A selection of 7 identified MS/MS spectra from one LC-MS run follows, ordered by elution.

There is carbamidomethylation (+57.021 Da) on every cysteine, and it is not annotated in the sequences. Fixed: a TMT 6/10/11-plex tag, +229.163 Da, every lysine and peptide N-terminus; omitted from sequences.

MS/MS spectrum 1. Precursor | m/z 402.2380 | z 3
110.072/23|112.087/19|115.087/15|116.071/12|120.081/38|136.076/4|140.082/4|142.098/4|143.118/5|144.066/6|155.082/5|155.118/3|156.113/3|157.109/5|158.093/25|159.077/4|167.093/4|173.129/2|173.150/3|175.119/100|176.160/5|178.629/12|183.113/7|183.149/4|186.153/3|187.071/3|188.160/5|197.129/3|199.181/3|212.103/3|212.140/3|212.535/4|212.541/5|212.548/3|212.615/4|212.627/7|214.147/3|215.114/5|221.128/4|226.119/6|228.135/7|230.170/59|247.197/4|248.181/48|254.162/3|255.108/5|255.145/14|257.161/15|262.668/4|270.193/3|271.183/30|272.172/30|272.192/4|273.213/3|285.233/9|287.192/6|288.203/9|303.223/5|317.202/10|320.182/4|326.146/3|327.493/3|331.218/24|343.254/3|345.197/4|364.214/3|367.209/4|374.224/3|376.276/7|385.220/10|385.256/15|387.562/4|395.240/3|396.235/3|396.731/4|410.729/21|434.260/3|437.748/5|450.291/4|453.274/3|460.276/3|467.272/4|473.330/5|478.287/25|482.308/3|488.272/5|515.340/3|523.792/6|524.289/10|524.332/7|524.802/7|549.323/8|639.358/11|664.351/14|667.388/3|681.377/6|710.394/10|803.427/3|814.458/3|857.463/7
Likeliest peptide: TFADRLPR
Chance of being right: 0.99
Fragment matches:
- 175.119: y1
- 272.172: y2
- 385.256: y3
- 271.183: y4++
- 364.214: y6++
- 437.748: y7++
- 331.218: b1
- 478.287: b2
- 549.323: b3
- 664.351: b4
- 410.729: b5++
- 467.272: b6++
- 157.109: y1-H2O
- 158.093: y1-NH3
- 254.162: y2-H2O
- 255.145: y2-NH3
- 524.332: y4-NH3
- 262.668: y4-NH3++
- 639.358: y5-NH3
- 320.182: y5-NH3++
- 710.394: y6-NH3
- 857.463: y7-NH3
- 460.276: b2-H2O
- 803.427: b5-NH3
- 303.223: a1
- 450.291: a2
- 396.235: precursor-H2O+++
- 159.077: int(AD-CO)
- 187.071: int(AD)
- 270.193: int(RL)
- 385.220: int(DRL)
- 112.087: imm. R-NH3
- 120.081: imm. F
- 230.170: whole tag

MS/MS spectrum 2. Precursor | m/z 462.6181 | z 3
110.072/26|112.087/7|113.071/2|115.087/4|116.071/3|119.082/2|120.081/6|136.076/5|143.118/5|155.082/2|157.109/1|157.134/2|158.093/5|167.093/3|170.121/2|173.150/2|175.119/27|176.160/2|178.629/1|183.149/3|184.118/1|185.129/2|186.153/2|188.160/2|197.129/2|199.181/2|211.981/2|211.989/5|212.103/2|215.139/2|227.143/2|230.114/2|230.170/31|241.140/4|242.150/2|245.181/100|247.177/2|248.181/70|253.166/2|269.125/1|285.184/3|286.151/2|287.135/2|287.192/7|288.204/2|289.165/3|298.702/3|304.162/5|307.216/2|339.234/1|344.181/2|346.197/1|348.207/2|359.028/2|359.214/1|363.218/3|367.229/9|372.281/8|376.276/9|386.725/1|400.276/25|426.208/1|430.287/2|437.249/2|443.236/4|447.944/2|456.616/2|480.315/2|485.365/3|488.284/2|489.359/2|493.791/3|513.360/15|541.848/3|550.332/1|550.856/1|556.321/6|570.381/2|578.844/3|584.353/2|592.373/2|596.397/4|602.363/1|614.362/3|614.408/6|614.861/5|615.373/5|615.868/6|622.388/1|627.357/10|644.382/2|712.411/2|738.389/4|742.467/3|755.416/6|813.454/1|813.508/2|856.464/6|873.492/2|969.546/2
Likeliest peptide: GLLTQALRER
Chance of being right: 0.99
Fragment matches:
- 175.119: y1
- 304.162: y2
- 644.382: y5
- 386.725: y6++
- 873.492: y7
- 437.249: y7++
- 493.791: y8++
- 550.332: y9++
- 287.192: b1
- 400.276: b2
- 513.360: b3
- 614.408: b4
- 742.467: b5
- 813.508: b6
- 541.848: b8++
- 157.109: y1-H2O
- 158.093: y1-NH3
- 286.151: y2-H2O
- 287.135: y2-NH3
- 443.236: y3-NH3
- 556.321: y4-NH3
- 627.357: y5-NH3
- 755.416: y6-NH3
- 856.464: y7-NH3
- 969.546: y8-NH3
- 596.397: b4-H2O
- 372.281: a2
- 485.365: a3
- 456.616: precursor-H2O+++
- 112.087: imm. R-NH3
- 230.170: whole tag

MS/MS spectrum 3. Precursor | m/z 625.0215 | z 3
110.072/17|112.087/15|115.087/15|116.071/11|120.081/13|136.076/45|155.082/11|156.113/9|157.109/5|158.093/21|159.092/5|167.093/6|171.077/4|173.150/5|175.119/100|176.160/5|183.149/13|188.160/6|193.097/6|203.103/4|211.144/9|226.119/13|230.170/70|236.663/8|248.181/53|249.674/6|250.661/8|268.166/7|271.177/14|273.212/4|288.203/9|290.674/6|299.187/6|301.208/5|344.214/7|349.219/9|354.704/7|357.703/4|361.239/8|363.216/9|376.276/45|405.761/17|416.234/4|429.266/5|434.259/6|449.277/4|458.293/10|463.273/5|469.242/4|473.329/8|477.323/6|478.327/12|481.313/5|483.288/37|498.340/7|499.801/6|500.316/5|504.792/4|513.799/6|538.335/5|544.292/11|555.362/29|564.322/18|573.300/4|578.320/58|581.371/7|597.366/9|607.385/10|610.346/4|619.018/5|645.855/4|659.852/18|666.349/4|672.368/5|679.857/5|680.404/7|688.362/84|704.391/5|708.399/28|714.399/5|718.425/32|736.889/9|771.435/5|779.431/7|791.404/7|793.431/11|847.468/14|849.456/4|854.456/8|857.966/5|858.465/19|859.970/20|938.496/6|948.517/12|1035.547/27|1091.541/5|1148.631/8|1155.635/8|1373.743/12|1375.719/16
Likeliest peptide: NRPQISTEYGPLLR
Chance of being right: 0.99
Fragment matches:
- 175.119: y1
- 288.203: y2
- 498.340: y4
- 249.674: y4++
- 555.362: y5
- 718.425: y6
- 847.468: y7
- 948.517: y8
- 1035.547: y9
- 1148.631: y10
- 1373.743: y12
- 344.214: b1
- 500.316: b2
- 250.661: b2++
- 597.366: b3
- 299.187: b3++
- 363.216: b4++
- 463.273: b6++
- 513.799: b7++
- 1155.635: b8
- 578.320: b8++
- 659.852: b9++
- 1375.719: b10
- 688.362: b10++
- 736.889: b11++
- 793.431: b12++
- 157.109: y1-H2O
- 158.093: y1-NH3
- 271.177: y2-NH3
- 481.313: y4-NH3
- 538.335: y5-NH3
- 483.288: b2-NH3
- 290.674: b3-NH3++
- 708.399: b4-NH3
- 354.704: b4-NH3++
- 504.792: b7-H2O++
- 619.018: precursor-H2O+++
- 155.082: int(GP)
- 183.149: int(PL-CO)
- 211.144: int(PL)
- 226.119: int(PQ)
- 268.166: int(GPL)
- 112.087: imm. R-NH3
- 136.076: imm. Y
- 230.170: whole tag

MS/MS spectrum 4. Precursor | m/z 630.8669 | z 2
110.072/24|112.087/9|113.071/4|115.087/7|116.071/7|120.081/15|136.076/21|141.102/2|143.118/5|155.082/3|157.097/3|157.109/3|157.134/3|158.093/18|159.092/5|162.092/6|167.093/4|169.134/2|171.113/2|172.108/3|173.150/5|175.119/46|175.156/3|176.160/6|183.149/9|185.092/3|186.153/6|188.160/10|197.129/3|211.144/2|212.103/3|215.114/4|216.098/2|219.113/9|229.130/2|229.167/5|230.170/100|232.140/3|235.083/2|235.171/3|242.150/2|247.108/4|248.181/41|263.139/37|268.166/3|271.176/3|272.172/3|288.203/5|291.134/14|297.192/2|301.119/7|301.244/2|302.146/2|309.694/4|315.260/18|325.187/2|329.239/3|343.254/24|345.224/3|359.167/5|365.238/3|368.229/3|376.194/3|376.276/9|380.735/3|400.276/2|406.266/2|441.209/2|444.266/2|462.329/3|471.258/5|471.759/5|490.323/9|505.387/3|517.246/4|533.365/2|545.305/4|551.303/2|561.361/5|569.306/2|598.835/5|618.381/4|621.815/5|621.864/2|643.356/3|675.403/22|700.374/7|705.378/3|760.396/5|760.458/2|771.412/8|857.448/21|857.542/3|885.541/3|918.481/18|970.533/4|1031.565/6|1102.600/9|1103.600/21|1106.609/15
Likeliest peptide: LFAGGPIGSGR
Chance of being right: 0.99
Fragment matches:
- 175.119: y1
- 232.140: y2
- 376.194: y4
- 643.356: y7
- 700.374: y8
- 771.412: y9
- 918.481: y10
- 343.254: b1
- 490.323: b2
- 561.361: b3
- 618.381: b4
- 675.403: b5
- 885.541: b7
- 157.109: y1-H2O
- 158.093: y1-NH3
- 215.114: y2-NH3
- 302.146: y3-NH3
- 359.167: y4-NH3
- 569.306: y6-NH3
- 315.260: a1
- 462.329: a2
- 533.365: a3
- 857.542: a7
- 621.864: precursor-H2O++
- 212.103: int(GGP)
- 268.166: int(GPI)
- 325.187: int(GGPI)
- 112.087: imm. R-NH3
- 120.081: imm. F
- 230.170: whole tag

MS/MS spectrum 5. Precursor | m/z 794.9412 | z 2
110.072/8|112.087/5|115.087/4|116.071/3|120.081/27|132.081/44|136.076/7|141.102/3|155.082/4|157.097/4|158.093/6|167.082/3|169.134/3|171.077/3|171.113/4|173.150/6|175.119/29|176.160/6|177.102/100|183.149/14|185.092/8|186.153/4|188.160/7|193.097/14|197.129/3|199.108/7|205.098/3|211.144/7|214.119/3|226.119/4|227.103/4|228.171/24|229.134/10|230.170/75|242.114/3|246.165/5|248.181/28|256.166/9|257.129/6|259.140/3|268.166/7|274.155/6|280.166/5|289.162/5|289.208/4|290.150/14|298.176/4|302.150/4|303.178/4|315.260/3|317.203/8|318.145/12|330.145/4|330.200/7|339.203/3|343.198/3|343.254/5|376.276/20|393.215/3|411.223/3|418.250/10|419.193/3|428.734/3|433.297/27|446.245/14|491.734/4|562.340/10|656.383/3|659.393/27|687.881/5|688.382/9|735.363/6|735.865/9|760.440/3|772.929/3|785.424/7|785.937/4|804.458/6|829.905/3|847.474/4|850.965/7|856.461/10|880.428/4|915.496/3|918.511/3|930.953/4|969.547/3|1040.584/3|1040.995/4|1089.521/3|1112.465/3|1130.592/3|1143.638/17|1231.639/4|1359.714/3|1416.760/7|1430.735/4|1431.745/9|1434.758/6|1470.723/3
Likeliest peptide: SEPLEAIAATTTR
Chance of being right: 0.90
Fragment matches:
- 175.119: y1
- 804.458: y8
- 1143.638: y11
- 317.203: b1
- 446.245: b2
- 656.383: b4
- 785.424: b5
- 856.461: b6
- 969.547: b7
- 1040.584: b8
- 158.093: y1-NH3
- 259.140: y2-NH3
- 915.496: y9-H2O
- 289.208: a1
- 418.250: a2
- 785.937: precursor-H2O++
- 112.087: imm. R-NH3
- 230.170: whole tag

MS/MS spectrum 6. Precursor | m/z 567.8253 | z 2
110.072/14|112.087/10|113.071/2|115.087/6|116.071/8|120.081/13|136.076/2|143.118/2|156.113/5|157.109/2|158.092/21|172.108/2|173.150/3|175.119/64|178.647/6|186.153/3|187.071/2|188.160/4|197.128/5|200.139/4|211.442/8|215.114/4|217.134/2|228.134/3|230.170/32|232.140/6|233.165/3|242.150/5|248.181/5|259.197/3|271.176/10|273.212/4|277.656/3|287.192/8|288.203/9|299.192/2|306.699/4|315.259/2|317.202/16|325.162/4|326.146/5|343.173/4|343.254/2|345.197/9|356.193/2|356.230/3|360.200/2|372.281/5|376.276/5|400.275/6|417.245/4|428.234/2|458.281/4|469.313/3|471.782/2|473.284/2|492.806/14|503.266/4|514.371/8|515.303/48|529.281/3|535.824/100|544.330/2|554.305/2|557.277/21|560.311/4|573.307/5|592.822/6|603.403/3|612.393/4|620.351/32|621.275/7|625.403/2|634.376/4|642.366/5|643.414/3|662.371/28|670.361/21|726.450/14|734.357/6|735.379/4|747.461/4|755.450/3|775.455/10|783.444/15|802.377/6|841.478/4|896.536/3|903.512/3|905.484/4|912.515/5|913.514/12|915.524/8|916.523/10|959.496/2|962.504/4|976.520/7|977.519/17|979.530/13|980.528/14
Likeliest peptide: GIDFLQGR
Chance of being right: 0.99
Fragment matches:
- 175.119: y1
- 232.140: y2
- 360.200: y3
- 473.284: y4
- 620.351: y5
- 735.379: y6
- 287.192: b1
- 400.275: b2
- 515.303: b3
- 662.371: b4
- 775.455: b5
- 903.512: b6
- 157.109: y1-H2O
- 158.092: y1-NH3
- 215.114: y2-NH3
- 343.173: y3-NH3
- 259.197: a1
- 372.281: a2
- 634.376: a4
- 747.461: a5
- 112.087: imm. R-NH3
- 120.081: imm. F
- 230.170: whole tag
Probably mixed in: DM(ox)EIILR (2+), giving y2 288.203, y4 514.371, b3 621.275, y5 643.414, b4 734.357

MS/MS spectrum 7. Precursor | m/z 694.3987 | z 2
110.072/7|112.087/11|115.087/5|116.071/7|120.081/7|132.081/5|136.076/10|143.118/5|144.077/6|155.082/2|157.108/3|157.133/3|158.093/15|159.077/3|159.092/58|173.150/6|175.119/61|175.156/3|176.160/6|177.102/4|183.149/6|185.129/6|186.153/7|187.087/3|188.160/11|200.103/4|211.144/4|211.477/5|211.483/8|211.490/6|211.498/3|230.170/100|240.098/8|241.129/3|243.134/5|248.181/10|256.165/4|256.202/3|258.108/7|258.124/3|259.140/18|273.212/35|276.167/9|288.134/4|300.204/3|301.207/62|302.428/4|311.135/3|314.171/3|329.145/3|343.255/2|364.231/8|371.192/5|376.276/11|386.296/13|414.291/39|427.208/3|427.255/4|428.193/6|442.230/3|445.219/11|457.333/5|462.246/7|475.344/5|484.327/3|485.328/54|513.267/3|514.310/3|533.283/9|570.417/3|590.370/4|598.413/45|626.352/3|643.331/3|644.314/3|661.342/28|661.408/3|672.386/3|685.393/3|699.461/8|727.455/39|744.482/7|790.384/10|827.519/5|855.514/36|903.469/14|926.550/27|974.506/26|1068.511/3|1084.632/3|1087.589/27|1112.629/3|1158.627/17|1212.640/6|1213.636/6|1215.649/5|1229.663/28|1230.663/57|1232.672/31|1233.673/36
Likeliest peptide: ALALEQAWTR
Chance of being right: 0.99
Fragment matches:
- 175.119: y1
- 276.167: y2
- 462.246: y3
- 533.283: y4
- 661.342: y5
- 790.384: y6
- 903.469: y7
- 974.506: y8
- 1087.589: y9
- 301.207: b1
- 414.291: b2
- 485.328: b3
- 598.413: b4
- 727.455: b5
- 855.514: b6
- 926.550: b7
- 1112.629: b8
- 157.108: y1-H2O
- 158.093: y1-NH3
- 259.140: y2-NH3
- 445.219: y3-NH3
- 643.331: y5-H2O
- 644.314: y5-NH3
- 273.212: a1
- 386.296: a2
- 457.333: a3
- 570.417: a4
- 699.461: a5
- 827.519: a6
- 1084.632: a8
- 685.393: precursor-H2O++
- 157.133: int(LA-CO)
- 185.129: int(LA)
- 200.103: int(QA)
- 240.098: int(EQ-H2O)
- 243.134: int(LE)
- 258.108: int(EQ)
- 258.124: int(AW)
- 288.134: int(WT)
- 311.135: int(EQA-H2O)
- 314.171: int(ALE)
- 329.145: int(EQA)
- 371.192: int(LEQ)
- 427.255: int(LALE)
- 442.230: int(ALEQ)
- 112.087: imm. R-NH3
- 159.092: imm. W
- 230.170: whole tag

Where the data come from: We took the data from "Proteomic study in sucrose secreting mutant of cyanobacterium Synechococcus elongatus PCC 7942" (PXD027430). Source organism: Synechococcus elongatus PCC 7942 = FACHB-805. Proteomic analysis of a Synechococcus elongatus PCC 7942 strain engineered for inducible sucrose secretion, to see how sucrose export changes the proteome. Samples were TMT-labelled and pooled, so the single run holds several conditions mixed together. Experimental condition: strain: PCC 7942. Enzyme: trypsin. Run on Q Exactive HF.